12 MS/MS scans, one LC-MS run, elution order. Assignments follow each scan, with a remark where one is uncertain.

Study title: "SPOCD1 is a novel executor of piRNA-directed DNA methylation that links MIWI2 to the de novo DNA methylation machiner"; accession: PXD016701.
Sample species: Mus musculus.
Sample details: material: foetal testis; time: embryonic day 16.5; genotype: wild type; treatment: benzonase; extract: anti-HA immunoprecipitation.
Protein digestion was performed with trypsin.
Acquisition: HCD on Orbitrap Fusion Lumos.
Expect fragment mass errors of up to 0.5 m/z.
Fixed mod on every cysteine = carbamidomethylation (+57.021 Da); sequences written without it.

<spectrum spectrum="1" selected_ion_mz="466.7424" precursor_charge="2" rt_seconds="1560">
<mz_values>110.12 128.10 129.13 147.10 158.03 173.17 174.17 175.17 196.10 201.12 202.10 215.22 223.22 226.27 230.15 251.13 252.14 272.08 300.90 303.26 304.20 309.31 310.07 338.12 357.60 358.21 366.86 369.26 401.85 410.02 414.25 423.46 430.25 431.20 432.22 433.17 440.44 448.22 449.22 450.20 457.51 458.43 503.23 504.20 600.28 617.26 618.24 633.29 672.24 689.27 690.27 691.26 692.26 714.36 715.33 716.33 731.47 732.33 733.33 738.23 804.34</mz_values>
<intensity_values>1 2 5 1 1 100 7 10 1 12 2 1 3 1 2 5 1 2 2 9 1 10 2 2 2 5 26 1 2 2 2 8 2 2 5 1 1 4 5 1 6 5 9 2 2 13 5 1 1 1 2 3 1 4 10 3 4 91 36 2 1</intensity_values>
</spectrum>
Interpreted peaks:
173.17: a2
175.17: y1
201.12: b2
303.26: y2
366.86: y6²⁺
423.46: y7²⁺
503.23: y4
504.20: y4 isotope
714.36: y6-H2O
715.33: y6-NH3
716.33: y6-NH3 isotope
732.33: y6
733.33: y6 isotope
Best candidate: SLNDTVQR (95%)
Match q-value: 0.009
Organism: Mus musculus

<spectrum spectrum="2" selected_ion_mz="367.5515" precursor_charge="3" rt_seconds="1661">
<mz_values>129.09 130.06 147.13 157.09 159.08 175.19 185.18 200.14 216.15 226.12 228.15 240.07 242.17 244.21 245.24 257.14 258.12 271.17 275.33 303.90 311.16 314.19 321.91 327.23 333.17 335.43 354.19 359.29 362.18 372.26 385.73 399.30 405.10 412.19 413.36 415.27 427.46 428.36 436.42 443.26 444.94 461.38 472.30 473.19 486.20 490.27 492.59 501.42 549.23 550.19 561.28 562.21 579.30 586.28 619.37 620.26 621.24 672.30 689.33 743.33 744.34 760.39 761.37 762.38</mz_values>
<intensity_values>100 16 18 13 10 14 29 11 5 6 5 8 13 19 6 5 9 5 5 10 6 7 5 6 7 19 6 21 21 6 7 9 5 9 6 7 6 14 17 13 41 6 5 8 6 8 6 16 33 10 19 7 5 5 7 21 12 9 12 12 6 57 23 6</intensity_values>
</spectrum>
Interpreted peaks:
129.09: y1-H2O
147.13: y1
185.18: a2
257.14: y2-H2O
258.12: y2-NH3
362.18: y3
412.19: b4
444.94: y8²⁺
472.30: y4-H2O
473.19: y4-NH3
490.27: y4
501.42: y9²⁺
561.28: y5
562.21: y5 isotope
672.30: y6-NH3
689.33: y6
743.33: y7-NH3
744.34: y7-NH3 isotope
760.39: y7
761.37: y7 isotope
Best candidate: VLKAQAQSQK (90%)

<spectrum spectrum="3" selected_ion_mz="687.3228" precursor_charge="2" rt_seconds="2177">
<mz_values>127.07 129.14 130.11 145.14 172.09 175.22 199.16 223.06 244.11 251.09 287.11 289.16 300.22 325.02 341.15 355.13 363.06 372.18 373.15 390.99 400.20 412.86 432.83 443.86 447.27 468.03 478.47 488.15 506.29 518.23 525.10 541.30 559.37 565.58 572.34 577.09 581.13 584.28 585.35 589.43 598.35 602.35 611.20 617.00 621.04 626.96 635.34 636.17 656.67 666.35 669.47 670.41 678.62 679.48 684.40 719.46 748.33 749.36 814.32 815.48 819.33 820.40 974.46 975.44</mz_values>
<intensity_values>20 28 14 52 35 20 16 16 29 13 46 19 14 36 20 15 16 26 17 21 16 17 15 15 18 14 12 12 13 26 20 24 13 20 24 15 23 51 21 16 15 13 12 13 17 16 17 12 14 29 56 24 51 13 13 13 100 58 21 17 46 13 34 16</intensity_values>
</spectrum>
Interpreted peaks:
129.14: y1-H2O
172.09: b2
244.11: y2
287.11: b3
355.13: y3-NH3
372.18: y3
400.20: b4
584.28: y5
585.35: y5 isotope
678.62: p-H2O²⁺
814.32: y7
974.46: y8
975.44: y8 isotope
Best candidate: NGDICETPDKPK (70%) or anything else (30%)

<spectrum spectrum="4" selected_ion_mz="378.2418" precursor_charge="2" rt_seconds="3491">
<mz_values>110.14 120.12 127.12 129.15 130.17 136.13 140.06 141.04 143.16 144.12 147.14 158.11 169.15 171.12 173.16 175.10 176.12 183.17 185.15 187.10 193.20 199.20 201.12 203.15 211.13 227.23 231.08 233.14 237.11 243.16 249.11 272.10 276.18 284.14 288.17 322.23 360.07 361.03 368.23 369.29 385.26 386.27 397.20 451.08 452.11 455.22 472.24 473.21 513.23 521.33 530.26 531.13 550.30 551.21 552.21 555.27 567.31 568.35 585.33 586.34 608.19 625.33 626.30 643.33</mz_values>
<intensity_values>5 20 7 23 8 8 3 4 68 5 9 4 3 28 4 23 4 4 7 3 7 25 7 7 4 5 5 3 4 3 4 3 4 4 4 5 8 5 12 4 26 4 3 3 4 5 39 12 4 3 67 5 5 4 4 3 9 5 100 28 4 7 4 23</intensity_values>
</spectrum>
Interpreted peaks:
143.16: a2
158.11: y1-NH3
171.12: b2
175.10: y1
284.14: b3
288.17: y2
368.23: y3-NH3
385.26: y3
386.27: y3 isotope
455.22: y4-NH3
472.24: y4
473.21: y4 isotope
567.31: y5-H2O
585.33: y5
586.34: y5 isotope
Best candidate: AVLSPIR (85%) or anything else (15%)
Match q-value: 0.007

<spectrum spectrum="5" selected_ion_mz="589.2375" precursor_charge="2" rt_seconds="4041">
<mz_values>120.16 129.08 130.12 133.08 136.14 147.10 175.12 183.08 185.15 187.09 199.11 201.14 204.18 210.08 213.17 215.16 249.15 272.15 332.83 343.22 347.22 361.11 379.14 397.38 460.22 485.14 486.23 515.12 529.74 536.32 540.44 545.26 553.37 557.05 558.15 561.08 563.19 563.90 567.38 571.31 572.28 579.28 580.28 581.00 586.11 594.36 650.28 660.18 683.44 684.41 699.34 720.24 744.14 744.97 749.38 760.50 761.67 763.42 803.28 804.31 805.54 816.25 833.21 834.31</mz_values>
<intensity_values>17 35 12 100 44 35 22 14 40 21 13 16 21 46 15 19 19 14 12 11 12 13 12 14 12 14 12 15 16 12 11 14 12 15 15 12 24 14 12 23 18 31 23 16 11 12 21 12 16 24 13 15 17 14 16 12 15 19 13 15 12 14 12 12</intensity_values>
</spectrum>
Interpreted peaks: none
Best candidate: not identified

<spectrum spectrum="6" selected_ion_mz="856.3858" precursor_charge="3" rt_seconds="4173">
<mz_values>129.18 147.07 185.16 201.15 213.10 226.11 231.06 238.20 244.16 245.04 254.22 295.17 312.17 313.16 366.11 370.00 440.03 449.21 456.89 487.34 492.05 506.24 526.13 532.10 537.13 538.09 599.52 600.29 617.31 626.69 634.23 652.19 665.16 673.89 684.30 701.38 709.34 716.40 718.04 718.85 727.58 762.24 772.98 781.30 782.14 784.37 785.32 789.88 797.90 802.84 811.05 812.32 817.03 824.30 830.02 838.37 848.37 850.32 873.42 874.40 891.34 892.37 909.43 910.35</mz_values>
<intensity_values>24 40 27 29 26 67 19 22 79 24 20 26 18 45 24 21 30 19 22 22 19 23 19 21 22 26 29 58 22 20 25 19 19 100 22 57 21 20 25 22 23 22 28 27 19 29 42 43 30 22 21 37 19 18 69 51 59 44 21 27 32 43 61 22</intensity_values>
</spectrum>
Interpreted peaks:
129.18: b2 or y1-H2O
147.07: y1
226.11: b3
244.16: y2
600.29: y5
673.89: y12²⁺
684.30: y6-NH3
701.38: y6
762.24: b8
781.30: y14²⁺
830.02: y15²⁺
848.37: y7
850.32: p-H2O³⁺
892.37: b9-NH3
909.43: b9
910.35: b9 isotope
Best candidate: AGPGTTYNFPQSPSANEM(ox)TNNQPK (90%)
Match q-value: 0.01
Organism: Mus musculus

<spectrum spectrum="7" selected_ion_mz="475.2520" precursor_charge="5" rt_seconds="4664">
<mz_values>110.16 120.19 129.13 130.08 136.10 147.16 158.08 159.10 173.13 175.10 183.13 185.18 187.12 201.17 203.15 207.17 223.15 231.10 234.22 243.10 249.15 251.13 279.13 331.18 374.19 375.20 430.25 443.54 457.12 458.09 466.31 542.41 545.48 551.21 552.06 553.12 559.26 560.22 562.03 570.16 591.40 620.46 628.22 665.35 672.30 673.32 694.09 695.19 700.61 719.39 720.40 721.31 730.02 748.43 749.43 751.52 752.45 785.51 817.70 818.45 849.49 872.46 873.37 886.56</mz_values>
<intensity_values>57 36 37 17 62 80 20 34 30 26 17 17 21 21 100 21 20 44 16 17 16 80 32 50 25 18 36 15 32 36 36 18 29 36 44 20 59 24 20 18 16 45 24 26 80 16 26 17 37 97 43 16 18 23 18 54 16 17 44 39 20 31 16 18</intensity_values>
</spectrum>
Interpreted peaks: none
Best candidate: no peptide assigned

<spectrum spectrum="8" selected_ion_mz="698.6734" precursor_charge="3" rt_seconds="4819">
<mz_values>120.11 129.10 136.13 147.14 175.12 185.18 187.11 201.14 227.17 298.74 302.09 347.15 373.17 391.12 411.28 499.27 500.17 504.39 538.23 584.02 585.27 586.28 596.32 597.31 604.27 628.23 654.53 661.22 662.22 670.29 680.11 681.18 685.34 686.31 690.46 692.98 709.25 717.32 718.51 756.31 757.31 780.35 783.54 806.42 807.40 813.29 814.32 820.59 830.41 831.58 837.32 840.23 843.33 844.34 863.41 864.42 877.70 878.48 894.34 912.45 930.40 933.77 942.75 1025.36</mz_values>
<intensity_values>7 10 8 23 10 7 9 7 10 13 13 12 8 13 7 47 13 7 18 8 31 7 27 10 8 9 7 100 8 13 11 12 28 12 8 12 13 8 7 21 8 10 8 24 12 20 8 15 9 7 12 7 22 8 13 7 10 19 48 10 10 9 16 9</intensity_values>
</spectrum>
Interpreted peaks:
175.12: y1
504.39: y4
628.23: y11²⁺
661.22: y19³⁺ or b14-H2O²⁺
670.29: b14²⁺
685.34: y12²⁺
692.98: p-H2O³⁺
756.31: y6
757.31: y6 isotope
813.29: y7
814.32: y7 isotope
820.59: y16²⁺
840.23: b9
912.45: y8
942.75: y18²⁺
Best candidate: IPEDGGGVDLTQVGHDELSR (90%) or RVQDPPLGEDGSSAFFSER (5%)
The evidence is split between these peptides.
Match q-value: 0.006
Organism: Mus musculus

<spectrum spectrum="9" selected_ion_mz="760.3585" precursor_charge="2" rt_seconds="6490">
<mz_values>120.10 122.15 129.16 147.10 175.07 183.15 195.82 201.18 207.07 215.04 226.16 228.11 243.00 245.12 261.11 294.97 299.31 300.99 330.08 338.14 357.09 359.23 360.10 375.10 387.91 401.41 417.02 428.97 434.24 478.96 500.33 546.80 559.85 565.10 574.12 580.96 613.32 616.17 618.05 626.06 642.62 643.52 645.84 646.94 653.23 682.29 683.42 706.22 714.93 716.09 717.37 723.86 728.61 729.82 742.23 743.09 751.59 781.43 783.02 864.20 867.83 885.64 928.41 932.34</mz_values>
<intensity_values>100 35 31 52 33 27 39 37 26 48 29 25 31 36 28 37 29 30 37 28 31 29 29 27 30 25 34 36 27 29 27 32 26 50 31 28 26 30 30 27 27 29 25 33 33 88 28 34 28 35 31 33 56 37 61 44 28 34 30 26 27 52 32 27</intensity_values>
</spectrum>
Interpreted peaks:
120.10: imm. F
175.07: y1
183.15: b2-H2O
201.18: b2
434.24: y4
682.29: y6
683.42: y6 isotope
751.59: p-H2O²⁺
781.43: y7
928.41: y8
Best candidate: LSFEDFVTM(ox)TASR (95%)
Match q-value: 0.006
Organism: Mus musculus

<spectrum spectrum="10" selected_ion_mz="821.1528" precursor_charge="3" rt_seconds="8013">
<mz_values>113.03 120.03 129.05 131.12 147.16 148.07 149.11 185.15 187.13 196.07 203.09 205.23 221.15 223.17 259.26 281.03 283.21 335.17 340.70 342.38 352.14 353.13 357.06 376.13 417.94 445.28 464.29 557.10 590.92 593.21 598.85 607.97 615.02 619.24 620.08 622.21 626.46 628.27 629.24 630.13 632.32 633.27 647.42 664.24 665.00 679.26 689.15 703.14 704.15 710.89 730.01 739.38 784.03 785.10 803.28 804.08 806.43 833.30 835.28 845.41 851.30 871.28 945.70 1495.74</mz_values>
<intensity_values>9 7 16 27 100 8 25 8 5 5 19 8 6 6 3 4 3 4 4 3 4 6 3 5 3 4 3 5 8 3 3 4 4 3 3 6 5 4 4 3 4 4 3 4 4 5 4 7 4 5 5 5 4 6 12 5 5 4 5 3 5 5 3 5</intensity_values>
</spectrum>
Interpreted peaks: none
Best candidate: not identified

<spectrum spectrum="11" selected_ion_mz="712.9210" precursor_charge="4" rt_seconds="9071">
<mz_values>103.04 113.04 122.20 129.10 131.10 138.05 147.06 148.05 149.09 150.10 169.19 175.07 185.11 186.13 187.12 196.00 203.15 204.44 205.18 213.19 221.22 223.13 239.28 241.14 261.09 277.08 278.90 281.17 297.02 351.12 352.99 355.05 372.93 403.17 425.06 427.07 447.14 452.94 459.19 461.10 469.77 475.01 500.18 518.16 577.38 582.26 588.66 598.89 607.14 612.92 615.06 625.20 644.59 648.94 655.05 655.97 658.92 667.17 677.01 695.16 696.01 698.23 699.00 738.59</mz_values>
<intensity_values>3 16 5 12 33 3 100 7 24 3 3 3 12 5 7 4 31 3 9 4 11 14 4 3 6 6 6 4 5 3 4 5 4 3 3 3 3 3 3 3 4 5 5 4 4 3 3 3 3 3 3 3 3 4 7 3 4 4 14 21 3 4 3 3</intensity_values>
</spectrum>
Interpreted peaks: none
Best candidate: unidentified

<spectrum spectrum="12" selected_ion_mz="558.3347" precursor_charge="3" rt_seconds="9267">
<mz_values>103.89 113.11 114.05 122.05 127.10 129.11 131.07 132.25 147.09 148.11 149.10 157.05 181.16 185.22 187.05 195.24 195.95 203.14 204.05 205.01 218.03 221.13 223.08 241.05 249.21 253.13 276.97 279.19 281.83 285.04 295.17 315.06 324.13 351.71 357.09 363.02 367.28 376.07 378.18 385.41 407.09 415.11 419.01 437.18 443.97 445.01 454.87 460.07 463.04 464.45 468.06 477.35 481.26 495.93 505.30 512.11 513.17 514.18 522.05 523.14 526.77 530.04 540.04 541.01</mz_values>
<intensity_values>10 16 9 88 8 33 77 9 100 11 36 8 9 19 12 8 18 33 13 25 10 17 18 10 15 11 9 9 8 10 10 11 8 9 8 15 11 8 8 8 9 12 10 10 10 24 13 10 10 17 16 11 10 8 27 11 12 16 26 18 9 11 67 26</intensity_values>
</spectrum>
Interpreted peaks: none
Best candidate: no confident match